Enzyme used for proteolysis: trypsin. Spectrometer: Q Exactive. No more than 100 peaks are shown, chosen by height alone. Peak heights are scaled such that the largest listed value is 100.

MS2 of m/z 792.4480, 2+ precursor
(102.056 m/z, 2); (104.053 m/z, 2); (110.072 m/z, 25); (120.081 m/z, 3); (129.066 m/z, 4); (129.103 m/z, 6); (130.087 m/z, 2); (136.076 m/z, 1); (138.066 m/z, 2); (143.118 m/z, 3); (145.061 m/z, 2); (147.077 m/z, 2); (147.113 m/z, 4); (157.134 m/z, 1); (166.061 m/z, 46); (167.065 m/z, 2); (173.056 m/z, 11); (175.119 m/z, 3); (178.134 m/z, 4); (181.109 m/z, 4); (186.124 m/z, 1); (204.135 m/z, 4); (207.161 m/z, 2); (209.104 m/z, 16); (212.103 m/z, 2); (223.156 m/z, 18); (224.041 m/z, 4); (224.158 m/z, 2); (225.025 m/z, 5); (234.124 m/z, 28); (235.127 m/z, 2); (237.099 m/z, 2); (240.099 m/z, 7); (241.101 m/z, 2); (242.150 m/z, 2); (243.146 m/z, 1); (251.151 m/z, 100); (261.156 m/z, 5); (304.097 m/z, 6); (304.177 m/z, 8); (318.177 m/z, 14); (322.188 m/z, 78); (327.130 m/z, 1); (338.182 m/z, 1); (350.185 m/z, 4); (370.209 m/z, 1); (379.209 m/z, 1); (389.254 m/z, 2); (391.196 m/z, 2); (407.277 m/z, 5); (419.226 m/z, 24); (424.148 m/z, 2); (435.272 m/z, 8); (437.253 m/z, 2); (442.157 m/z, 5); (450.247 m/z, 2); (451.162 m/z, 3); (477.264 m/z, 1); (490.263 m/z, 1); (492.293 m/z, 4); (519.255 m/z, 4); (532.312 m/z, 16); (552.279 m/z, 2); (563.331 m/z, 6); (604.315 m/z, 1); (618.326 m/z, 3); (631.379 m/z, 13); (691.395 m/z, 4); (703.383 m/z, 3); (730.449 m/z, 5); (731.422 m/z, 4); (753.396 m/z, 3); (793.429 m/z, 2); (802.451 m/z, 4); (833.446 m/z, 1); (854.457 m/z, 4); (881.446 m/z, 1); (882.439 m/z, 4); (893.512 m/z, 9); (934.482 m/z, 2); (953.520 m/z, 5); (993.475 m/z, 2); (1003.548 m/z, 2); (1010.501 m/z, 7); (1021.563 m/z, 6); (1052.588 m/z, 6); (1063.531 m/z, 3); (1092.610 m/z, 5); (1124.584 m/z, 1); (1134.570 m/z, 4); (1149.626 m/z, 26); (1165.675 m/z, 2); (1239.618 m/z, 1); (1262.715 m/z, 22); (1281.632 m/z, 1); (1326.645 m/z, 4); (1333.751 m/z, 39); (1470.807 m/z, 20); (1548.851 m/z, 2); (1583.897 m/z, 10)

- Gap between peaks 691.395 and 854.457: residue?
  A difference of 163.062 is observed; it matches tyrosine (Y), residue mass 163.063.

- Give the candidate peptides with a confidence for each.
  #1 IHALGAQYVVITGGGK	almost certain

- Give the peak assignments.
  251.15 b_2, 322.19 b_3, 1333.75 y_14, 1149.63 y_12, 110.07 immonium H, 419.23 y_5, 1262.72 y_13, 1470.81 y_15, 223.16 a_2, 532.31 y_6, 209.10 int(HA), 318.18 y_4, 631.38 y_7, 1583.90 precursor, 893.51 y_9, 304.18 b_3-H2O, 435.27 b_4, 563.33 b_6, 1052.59 b_10, 129.10 y_1-H2O, 1021.56 y_10, 953.52 b_9, 730.45 y_8, 407.28 a_4, 261.16 y_3, 1092.61 y_11, 204.14 y_2, 147.11 y_1, 854.46 b_8, 492.29 b_5, 691.40 b_7, 129.07 int(GA), 181.11 int(HA-CO), 130.09 y_1-NH3, 1165.68 b_11, 224.16 a_2 isotope, 242.15 int(ALG), 391.20 int(QYV), 379.21 int(HALG), 477.26 b_9++, 136.08 immonium Y, 243.15 y_3-H2O, 490.26 int(QYVV), 370.21 int(LGAQ), 186.12 y_2-H2O

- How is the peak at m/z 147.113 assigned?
  m/z 147.113, ion y_1, the last residue (K), charge 1+.